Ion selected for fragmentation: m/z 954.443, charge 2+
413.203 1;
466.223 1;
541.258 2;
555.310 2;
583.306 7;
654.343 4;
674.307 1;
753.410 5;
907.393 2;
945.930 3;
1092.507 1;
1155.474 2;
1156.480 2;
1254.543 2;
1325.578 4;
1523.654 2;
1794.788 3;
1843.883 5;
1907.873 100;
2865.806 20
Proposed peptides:
- LPDSAVAVTM(ox)SEC(cam)EVGAR (90%)
Formula: C77H130N22O30S2
Calculated mass: 1906.8765 Da
Explained intensity: 80%
Bonds covered: 6 of 17
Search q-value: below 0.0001
Measured neutral mass: 1906.871 Da
Order not shown by the fragments: P2-S4, A5-V6, T9-M10, S11-R18
Ion assignments: 907.393 y8; 1155.474 y10 +TM(ox); 1254.543 y11 +V; 1325.578 y12 +A; 1794.788 y17; 413.203 b4; 583.306 b6 +AV; 654.343 b7 +A; 753.410 b8 +V; 466.223 b5-H2O; 555.310 a6; 945.930 precursor-NH3^2; 1907.873 precursor

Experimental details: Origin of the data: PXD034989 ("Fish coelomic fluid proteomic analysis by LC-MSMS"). enzyme=trypsin. MS instrument: timsTOF Pro.